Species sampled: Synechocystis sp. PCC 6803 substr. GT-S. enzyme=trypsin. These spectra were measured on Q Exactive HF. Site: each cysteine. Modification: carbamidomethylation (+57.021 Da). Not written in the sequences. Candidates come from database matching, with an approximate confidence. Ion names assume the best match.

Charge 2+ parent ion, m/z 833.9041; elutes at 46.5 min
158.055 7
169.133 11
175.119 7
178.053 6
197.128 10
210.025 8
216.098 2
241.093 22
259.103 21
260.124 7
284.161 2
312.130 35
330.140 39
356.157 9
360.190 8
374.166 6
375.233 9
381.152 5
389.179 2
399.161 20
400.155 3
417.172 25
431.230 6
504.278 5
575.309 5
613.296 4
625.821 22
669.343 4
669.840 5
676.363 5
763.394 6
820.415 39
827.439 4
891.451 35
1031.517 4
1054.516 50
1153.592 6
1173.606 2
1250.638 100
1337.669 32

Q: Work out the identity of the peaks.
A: {"175.12": "y1", "375.23": "y3", "504.28": "y4", "575.31": "y5", "676.36": "y6", "763.39": "y7", "820.42": "y8", "891.45": "y9", "1054.52": "y10", "1153.59": "y11", "1250.64": "y12", "625.82": "y12²⁺", "1337.67": "y13", "669.34": "y13²⁺", "158.06": "b1", "259.10": "b2", "330.14": "b3", "417.17": "b4", "613.30": "b6", "241.09": "b2-H2O", "312.13": "b3-H2O", "399.16": "b4-H2O", "389.18": "a4", "169.13": "internal PV-CO", "197.13": "internal PV", "216.10": "internal AGS", "260.12": "internal TAS", "284.16": "internal SPV", "360.19": "internal PVY", "431.23": "internal PVYA", "669.84": "y13²⁺ M+1"}

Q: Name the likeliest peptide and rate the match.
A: [Carbamyl]-NTASPVYAGSTAESLR (prob. 0.90)

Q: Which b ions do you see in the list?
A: b1, b2, b3, b4 and b6.